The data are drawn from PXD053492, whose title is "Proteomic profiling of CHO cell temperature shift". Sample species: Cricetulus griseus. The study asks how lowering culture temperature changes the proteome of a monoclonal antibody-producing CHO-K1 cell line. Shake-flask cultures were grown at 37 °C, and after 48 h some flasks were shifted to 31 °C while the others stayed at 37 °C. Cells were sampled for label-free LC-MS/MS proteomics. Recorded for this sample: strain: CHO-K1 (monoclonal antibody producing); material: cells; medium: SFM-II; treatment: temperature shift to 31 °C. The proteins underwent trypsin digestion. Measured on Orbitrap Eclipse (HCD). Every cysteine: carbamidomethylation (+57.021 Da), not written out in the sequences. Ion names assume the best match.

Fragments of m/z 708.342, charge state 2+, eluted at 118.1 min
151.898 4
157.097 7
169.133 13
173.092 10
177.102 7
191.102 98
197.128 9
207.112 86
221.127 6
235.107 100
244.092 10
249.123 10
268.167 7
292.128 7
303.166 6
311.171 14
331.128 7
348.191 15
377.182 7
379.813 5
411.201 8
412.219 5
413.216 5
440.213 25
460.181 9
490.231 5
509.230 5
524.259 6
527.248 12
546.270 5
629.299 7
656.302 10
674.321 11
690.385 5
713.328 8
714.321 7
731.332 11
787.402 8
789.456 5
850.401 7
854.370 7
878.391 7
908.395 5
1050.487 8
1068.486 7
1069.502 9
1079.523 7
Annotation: y_2 +TA (191.102) | y_6 (629.299) | y_10 (1068.486) | b_2 +AY (235.107) | b_3 +L (348.191) | b_7 (787.402) | y_2-H2O (173.092) | y_4-H2O (377.182) | y_5-H2O (524.259) | y_8-H2O (854.370) | y_10-H2O (1050.487) | a_2 (207.112) | internal PV-CO (169.133) | internal PV (197.128) | internal FT-CO (221.127) | internal NE (244.092) | internal FT (249.123) | internal SFG (292.128) | internal PVN (311.171) | internal PVNE (440.213) | internal PVNES (527.248)
Candidates:
#1 AYLPVNESFGFTA [about even, 55%]
#2 something unlisted [about even, 45%]
Precursor neutral mass: 1414.669 Da